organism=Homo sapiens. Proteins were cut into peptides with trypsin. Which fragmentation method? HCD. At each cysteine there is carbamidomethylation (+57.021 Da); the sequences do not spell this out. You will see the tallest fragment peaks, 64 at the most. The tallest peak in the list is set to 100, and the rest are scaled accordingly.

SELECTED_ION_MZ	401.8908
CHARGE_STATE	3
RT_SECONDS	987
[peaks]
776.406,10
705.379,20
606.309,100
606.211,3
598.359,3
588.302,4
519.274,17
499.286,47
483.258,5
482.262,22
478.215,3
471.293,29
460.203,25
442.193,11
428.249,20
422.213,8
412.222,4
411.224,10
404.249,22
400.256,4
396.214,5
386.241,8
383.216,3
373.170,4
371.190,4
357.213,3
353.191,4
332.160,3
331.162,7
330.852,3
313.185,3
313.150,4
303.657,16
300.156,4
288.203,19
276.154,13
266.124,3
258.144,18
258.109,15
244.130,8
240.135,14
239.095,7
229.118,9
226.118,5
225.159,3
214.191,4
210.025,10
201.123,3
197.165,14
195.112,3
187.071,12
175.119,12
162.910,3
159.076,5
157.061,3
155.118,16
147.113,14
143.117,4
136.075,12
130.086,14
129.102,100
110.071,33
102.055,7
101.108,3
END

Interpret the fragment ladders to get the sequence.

The 3+ precursor at m/z 401.8908 corresponds to a neutral mass of 1202.651 Da.

y series from the C-terminal end, starting value H2O + H+ (19.018):
y1 147.113: +128.095 = K
y2 276.154: +129.041 = E
y3 404.249: +128.095 = K
y4 519.274: +115.025 = D
y5 606.309: +87.035 = S
y6 705.379: +99.070 = V
y7 776.406: +71.027 = A
MH+ minus the last y ion: 427.25 = an open gap

Series: b; read from: N-terminus; start: a proton (1.007):
b ion 357.213: +356.206 = an open gap
b ion 428.249: +71.036 = A
b ion 499.286: +71.037 = A
b ion 598.359: +99.073 = V

These steps get as far as [356.206]AAVSDKEK, leaving the gaps open.

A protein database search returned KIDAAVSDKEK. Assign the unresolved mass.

The gap of 356.206 is KID, calculated 356.206.
The peptide's calculated mass is 1202.651 Da.

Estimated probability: 99%
Ion assignments: 147.113: y1 | 276.154: y2 | 404.249: y3 | 519.274: y4 | 606.309: y5 | 303.657: y5++ | 705.379: y6 | 353.191: y6++ | 776.406: y7 | 357.213: b3 | 428.249: b4 | 499.286: b5 | 598.359: b6 | 129.102: y1-H2O | 130.086: y1-NH3 | 258.144: y2-H2O | 386.241: y3-H2O | 588.302: y5-H2O | 225.159: b2-NH3 | 411.224: b4-NH3 | 482.262: b5-NH3 | 101.108: a1 | 214.191: a2 | 400.256: a4 | 471.293: a5 | 396.214: precursor-NH3+++ | 159.076: int DA-CO | 187.071: int DA | 201.123: int ID-CO | 229.118: int ID | 244.130: int DK | 258.109: int DAA | 300.156: int IDA | 313.150: int SDK-H2O | 331.162: int SDK | 371.190: int IDAA | 373.170: int DKE | 460.203: int SDKE | 102.055: Imm-E